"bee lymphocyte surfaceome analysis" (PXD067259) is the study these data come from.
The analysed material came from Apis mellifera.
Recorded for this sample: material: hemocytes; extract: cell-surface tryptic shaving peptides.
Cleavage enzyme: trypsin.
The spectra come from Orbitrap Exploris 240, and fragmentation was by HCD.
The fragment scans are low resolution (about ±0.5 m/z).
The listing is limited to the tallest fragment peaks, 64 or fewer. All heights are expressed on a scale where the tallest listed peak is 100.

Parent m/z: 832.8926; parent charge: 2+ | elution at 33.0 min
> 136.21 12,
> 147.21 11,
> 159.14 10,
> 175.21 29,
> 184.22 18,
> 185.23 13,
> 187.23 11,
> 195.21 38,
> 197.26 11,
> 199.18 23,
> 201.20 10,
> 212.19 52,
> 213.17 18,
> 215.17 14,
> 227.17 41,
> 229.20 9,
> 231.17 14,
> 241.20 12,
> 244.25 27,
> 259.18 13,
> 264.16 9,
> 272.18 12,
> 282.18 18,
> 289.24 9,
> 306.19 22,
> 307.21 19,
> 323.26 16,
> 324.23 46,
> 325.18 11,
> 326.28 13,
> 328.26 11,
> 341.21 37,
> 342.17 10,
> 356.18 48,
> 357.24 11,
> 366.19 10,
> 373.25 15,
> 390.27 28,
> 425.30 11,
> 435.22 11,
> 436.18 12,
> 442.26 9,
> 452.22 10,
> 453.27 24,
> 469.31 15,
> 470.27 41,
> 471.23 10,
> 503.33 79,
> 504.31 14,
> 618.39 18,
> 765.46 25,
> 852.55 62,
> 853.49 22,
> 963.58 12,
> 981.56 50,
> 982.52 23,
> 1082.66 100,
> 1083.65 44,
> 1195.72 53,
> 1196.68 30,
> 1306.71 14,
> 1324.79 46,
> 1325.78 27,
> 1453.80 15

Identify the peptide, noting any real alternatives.
NPEELTESFDITNR (prob. 0.99)

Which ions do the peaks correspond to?
175.21	y1
289.24	y2
390.27	y3
503.33	y4
618.39	y5
765.46	y6
852.55	y7
981.56	y8
1082.66	y9
1195.72	y10
1324.79	y11
1453.80	y12
212.19	b2
341.21	b3
470.27	b4
272.18	y2-NH3
373.25	y3-NH3
963.58	y8-H2O
1306.71	y11-H2O
195.21	b2-NH3
323.26	b3-H2O
324.23	b3-NH3
452.22	b4-H2O
453.27	b4-NH3
184.22	a2
442.26	a4
471.23	b4 iso1
504.31	y4 iso1
853.49	y7 iso1
982.52	y8 iso1
1083.65	y9 iso1
1196.68	y10 iso1
1325.78	y11 iso1

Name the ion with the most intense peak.
Ion: y9. m/z: 1082.66. Corresponds to the last 9 residues (TESFDITNR), charge 1+.

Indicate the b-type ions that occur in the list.
b2, b3 and b4.

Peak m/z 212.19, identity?
The signal at m/z 212.19 is annotated b2: the first 2 residues (NP), charge 1+.